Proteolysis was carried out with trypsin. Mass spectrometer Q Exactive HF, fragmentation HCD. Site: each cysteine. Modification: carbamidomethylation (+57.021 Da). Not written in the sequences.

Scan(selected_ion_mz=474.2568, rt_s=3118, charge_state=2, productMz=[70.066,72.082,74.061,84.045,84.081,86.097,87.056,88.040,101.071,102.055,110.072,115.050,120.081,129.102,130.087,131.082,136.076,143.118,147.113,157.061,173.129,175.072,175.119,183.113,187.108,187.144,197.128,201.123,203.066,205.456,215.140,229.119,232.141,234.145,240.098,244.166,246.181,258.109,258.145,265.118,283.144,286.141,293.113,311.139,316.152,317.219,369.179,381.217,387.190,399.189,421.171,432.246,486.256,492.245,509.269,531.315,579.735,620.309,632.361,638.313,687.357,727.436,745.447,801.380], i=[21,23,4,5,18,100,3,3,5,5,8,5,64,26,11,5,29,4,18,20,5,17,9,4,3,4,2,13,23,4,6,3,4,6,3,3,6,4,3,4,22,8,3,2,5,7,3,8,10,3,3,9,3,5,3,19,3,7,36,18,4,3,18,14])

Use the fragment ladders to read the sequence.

Precursor m/z = 474.2568, charge = 2+, neutral mass = 946.499 Da.

In the y series, reading runs from the C-terminus and begins at water plus a proton (19.018):
y1 147.113: +128.095 = K
y2 246.181: +99.068 = V
y3 317.219: +71.038 = A
y4 432.246: +115.027 = D
y5 531.315: +99.069 = V
y6 632.361: +101.046 = T
y7 745.447: +113.086 = L/I
Subtract the last y ion from the whole peptide (MH+): 202.06 = a gap that fits A + M, or D + S (order open)

Here is the b series, read from the N-terminus and starting from a proton (1.007):
b2 203.066: +202.059 = a gap that fits A + M, or D + S (order open)
b3 316.152: +113.086 = L/I

Combined: [202.059]LTVDAVK. These steps give only the mass of each gap. Any L could be I.

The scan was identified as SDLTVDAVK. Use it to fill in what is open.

202.059 Da is SD, whose residues add up to 202.059.
Calculated mass 946.497 Da; observed 946.499 Da.

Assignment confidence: firm
Peak labels:
| m/z | ion |
|---|---|
| 72.082 | Imm-V |
| 74.061 | Imm-T |
| 84.081 | Imm-K-NH3 |
| 86.097 | Imm-L/I |
| 88.040 | Imm-D |
| 129.102 | y1-H2O |
| 130.087 | y1-NH3 |
| 147.113 | y1 |
| 173.129 | internal TV-CO |
| 175.072 | a2 |
| 183.113 | internal TV-H2O |
| 187.144 | internal LT-CO |
| 197.128 | internal LT-H2O |
| 201.123 | internal TV |
| 203.066 | b2 |
| 215.140 | internal LT |
| 229.119 | internal DL |
| 246.181 | y2 |
| 286.141 | internal VDA |
| 316.152 | b3 |
| 317.219 | y3 |
| 387.190 | internal TVDA |
| 399.189 | b4-H2O |
| 432.246 | y4 |
| 531.315 | y5 |
| 632.361 | y6 |
| 727.436 | y7-H2O |
| 745.447 | y7 |